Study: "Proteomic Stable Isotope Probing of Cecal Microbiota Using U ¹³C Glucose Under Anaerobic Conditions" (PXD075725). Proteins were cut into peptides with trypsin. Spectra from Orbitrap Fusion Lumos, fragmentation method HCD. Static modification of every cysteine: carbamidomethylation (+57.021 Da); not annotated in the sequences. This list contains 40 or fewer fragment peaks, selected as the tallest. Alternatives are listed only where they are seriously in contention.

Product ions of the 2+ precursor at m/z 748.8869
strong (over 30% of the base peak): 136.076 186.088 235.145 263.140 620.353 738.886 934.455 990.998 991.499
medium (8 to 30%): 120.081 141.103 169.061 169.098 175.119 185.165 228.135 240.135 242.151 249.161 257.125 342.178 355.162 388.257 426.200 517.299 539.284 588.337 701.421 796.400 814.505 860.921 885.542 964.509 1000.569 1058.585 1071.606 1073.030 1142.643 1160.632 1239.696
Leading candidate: VIYSAIEDVSAAMK, probability 60%; alternatively another sequence or form, probability 40%
Precursor neutral mass: 1495.759 Da
Peak assignments: 136.076 -> imm. Y; 185.165 -> a2